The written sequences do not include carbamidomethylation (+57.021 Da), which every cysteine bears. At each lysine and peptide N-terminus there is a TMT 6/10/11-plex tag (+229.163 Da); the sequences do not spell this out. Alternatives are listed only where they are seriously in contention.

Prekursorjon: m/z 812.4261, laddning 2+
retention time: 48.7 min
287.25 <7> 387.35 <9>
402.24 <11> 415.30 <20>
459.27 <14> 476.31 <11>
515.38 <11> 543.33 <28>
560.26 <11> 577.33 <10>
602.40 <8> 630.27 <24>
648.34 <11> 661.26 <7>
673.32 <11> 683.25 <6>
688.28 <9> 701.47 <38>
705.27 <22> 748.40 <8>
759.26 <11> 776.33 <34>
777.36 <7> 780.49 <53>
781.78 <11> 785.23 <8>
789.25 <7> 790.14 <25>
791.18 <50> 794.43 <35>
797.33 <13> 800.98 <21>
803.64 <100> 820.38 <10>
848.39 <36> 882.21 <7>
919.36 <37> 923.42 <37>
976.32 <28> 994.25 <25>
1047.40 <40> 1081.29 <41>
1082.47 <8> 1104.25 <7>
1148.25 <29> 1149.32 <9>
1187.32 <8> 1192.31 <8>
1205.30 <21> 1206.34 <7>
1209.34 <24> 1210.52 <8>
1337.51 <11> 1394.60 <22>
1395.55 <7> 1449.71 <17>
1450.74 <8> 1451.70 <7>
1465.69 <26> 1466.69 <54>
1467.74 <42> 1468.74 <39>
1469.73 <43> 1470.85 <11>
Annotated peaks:
m/z 476.31: y4
m/z 577.33: y5
m/z 648.34: y6
m/z 705.27: y7
m/z 776.33: y8
m/z 923.42: y9
m/z 994.25: y10
m/z 1081.29: y11
m/z 1209.34: y12
m/z 1337.51: y13
m/z 287.25: b1
m/z 415.30: b2
m/z 543.33: b3
m/z 630.27: b4
m/z 701.47: b5
m/z 848.39: b6
m/z 919.36: b7
m/z 976.32: b8
m/z 1047.40: b9
m/z 1148.25: b10
m/z 1205.30: b11
m/z 1449.71: b13
m/z 402.24: y3-NH3
m/z 459.27: y4-NH3
m/z 560.26: y5-NH3
m/z 688.28: y7-NH3
m/z 759.26: y8-NH3
m/z 1192.31: y12-NH3
m/z 683.25: b5-H2O
m/z 1187.32: b11-H2O
m/z 387.35: a2
m/z 515.38: a3
m/z 673.32: a5
m/z 820.38: a6
m/z 803.64: precursor-H2O++
m/z 777.36: y8 M+1
m/z 1082.47: y11 M+1
m/z 1149.32: b10 M+1
m/z 1206.34: b11 M+1
m/z 1210.52: y12 M+1
m/z 1450.74: b13 M+1
Candidates: {"GQQSAFAGATGPFR": "99%"}
Theoretical neutral mass: 1622.8368 Da; Precursor mass error: +0.5 ppm; Share of listed intensity explained: 61%; Bond coverage: 12 of 13; Taxon: Homo sapiens; Neutral mass: 1622.838 Da; Residues whose order the peaks leave open: P12-F13

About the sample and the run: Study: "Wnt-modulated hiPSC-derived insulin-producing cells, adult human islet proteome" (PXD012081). Species sampled: Homo sapiens. Sample conditions: run type: fraction series; material: hiPSC-derived pancreatic endocrine cells and adult pancreatic islets (mixed in TMT pool); extract: basic pH reversed-phase peptide fraction. The peptides come from proteins digested with trypsin. These are CID spectra acquired on Orbitrap Fusion. Expect fragment mass errors of up to 0.5 m/z.